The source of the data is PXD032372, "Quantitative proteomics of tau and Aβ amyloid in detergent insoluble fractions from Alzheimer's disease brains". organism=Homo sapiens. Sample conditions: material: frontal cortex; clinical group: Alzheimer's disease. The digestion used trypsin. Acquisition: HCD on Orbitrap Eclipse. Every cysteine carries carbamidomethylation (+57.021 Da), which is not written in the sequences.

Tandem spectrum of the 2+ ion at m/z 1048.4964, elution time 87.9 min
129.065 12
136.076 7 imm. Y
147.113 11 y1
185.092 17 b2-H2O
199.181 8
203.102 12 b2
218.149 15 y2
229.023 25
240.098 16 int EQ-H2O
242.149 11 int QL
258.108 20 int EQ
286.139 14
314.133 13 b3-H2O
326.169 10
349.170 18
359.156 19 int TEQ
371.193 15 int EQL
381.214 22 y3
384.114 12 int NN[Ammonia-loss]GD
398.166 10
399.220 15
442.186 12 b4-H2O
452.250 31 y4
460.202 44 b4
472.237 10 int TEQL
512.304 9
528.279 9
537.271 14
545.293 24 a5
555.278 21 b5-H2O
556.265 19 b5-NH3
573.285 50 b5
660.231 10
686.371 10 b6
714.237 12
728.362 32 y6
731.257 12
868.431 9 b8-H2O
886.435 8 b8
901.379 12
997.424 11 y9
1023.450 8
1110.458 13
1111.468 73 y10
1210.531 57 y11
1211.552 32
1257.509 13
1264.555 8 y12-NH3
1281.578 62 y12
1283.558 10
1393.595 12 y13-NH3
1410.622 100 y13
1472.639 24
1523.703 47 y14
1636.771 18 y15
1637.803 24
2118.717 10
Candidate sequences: {"TTEQLIEAVNN[Ammonia-loss]GDFEAYAK": 0.55, "TTEQLIEAVN[Ammonia-loss]NGDFEAYAK": 0.20}
These differ only in where the modification sits.
Observed mass: 2094.978 Da